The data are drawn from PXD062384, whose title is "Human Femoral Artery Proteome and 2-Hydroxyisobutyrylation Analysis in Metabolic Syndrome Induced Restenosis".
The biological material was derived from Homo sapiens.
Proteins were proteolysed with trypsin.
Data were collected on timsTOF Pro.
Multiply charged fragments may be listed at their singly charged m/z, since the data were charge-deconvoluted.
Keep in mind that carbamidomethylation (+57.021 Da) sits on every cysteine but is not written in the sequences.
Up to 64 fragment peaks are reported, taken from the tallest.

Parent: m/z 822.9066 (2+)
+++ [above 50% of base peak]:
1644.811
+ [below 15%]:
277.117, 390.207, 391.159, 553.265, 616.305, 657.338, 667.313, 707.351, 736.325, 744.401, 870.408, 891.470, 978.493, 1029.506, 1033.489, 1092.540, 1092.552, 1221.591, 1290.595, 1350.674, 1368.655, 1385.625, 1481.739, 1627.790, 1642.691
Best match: YIFENSFKPEAGSR
Match probability: 0.99
Chemical formula: C75H109N19O23
Theoretical neutral mass: 1643.7944 Da
Precursor mass error: +2.6 ppm
Intensity explained: 87%
Backbone bonds with an ion: 9 of 13
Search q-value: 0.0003
Protein: Collagen alpha-1(XIV) chain (COL14A1, Q05707)
Peptide ends: one end was not made by the enzyme
Residues the ladder does not order: P9-E10, A11-R14
Annotation: {"390.207": "y4", "616.305": "y6", "744.401": "y7", "891.470": "y8", "978.493": "y9", "1092.540": "y10", "1221.591": "y11", "1368.655": "y12", "1481.739": "y13", "553.265": "b4", "667.313": "b5", "1029.506": "b8", "736.325": "b6-H2O", "1644.811": "prec", "391.159": "int(FEN)"}